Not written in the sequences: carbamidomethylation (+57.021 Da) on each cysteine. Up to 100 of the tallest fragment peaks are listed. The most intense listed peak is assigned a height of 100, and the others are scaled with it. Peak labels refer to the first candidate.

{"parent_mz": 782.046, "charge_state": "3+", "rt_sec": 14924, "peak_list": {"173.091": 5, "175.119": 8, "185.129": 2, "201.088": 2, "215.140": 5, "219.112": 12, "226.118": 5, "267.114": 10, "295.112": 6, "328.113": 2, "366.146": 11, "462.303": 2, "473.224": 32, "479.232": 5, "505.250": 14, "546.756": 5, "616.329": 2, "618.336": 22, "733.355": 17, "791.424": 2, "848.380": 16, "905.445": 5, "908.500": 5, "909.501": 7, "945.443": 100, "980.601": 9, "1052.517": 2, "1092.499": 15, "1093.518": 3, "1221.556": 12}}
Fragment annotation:
175.12	y1
505.25	y4
618.34	y5
733.36	y6
848.38	y7
945.44	y8
473.22	y8++
1092.50	y9
546.76	y9++
1221.56	y10
295.11	b2
366.15	b3
479.23	b4
791.42	b7
905.45	b8
1052.52	b9
267.11	a2
173.09	int(AE-CO)
185.13	int(AL)
201.09	int(AE)
219.11	int(FA)
328.11	int(PDD)
What it could be: {"YMALLQANFAEFPDDLAQMR": "strong, 90%"}
Mods: none
Formula: C105H158N26O31S2
Monoisotopic mass: 2343.1028 Da
Matched intensity: 89%
Source protein: 2-oxoadipate dioxygenase/decarboxylase (hglS, Q88CC1)
Taxon: Pseudomonas putida
Neutral mass: 2343.116 Da

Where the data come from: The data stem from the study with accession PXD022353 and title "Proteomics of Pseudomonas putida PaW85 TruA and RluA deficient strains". Organism(s): Pseudomonas putida KT2440. Experimental condition: strain: PaW85 (KT2440 isogenic); material: whole cells; genotype: truA deletion; medium: M9 glucose + casamino acids; time: mid-log phase. Enzyme used for proteolysis: trypsin. Mass spectrometer: LTQ Orbitrap XL.